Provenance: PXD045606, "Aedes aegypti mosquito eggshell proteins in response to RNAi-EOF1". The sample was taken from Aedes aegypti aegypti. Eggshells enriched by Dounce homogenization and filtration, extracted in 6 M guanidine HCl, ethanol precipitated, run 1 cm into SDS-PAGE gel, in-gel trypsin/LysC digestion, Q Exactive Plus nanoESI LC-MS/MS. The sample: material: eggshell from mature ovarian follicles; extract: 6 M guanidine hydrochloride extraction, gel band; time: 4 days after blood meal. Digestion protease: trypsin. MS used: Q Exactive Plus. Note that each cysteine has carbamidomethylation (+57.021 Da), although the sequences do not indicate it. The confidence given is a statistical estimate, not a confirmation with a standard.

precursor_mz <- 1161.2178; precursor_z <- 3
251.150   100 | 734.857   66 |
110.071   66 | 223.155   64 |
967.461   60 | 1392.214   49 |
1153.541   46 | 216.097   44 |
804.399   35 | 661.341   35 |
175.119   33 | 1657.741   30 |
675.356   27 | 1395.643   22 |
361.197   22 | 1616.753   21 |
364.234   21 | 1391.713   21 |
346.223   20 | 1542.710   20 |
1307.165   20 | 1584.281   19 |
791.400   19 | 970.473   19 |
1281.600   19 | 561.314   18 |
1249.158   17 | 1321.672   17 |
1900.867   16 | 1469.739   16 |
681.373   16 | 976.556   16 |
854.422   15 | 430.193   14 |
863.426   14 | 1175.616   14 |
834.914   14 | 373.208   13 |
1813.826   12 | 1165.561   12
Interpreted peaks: 110.071 Imm-H | 175.119 y1 | 223.155 a2 | 251.150 b2 | 346.223 b3-H2O | 361.197 y2 | 364.234 b3 | 561.314 y4 | 661.341 b11++ | 675.356 y5 | 734.857 b12++ | 791.400 b13++ | 804.399 y6 | 834.914 b14++ | 854.422 b15-H2O++ | 863.426 b15++ | 967.461 y7 | 970.473 b17++ | 976.556 b8 | 1153.541 y8 | 1281.600 y9 | 1321.672 b11 | 1395.643 y10 | 1542.710 y11 | 1657.741 y12 | 1813.826 y14 | 1900.867 y15
Sequence: HLIVDRLETEDM(+15.99)ISGVDFNQWYENSLWR
How sure: 99%
Next best: nothing close
Formula: C155H229N41O49S
Precursor error: -2.7 ppm
Explained intensity: 75%
Organism: Aedes aegypti